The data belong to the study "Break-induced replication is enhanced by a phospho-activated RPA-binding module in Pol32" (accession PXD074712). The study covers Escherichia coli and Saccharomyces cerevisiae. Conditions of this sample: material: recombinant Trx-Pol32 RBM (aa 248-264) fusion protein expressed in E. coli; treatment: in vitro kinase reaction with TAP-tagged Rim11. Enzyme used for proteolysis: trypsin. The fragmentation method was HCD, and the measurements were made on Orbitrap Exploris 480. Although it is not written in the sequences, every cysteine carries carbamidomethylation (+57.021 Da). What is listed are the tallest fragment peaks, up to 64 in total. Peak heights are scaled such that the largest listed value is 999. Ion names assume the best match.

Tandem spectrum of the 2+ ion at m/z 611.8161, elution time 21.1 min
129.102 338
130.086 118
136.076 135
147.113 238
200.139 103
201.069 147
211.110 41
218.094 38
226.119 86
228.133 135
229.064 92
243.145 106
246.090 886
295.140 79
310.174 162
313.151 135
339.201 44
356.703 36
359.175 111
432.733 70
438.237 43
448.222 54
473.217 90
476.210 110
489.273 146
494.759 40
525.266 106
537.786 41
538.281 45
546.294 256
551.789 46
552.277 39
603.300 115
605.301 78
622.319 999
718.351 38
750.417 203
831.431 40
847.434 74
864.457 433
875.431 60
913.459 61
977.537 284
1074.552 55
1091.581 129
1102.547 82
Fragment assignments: {"y1-H2O": 129.102, "y1-NH3": 130.086, "imm(Y)": 136.076, "y1": 147.113, "int(NL-CO)": 200.139, "a2": 218.094, "int(NL)": 228.133, "b2-NH3": 229.064, "int(NK)": 243.145, "b2": 246.090, "int(PSQ-H2O)": 295.140, "y2": 310.174, "int(PSQ)": 313.151, "b3": 359.175, "y7^2": 432.733, "y3": 438.237, "b8-H2O^2": 448.222, "b4": 473.217, "int(PSQY)": 476.210, "y8^2": 489.273, "y4": 525.266, "y9-NH3^2": 537.786, "y9^2": 546.294, "precursor-NH3^2": 603.300, "y5-NH3": 605.301, "y5": 622.319, "y6": 750.417, "y7-NH3": 847.434, "y7": 864.457, "b8": 913.459, "y8": 977.537, "y9-NH3": 1074.552, "y9": 1091.581}
Assignment: MNLNKPSQYK
Chance of being right: 99%
PTMs: none | Chemical formula: C53H87N15O16S | Explained intensity: 89% | Precursor neutral mass: 1221.618 Da | Termini: one end was not made by the enzyme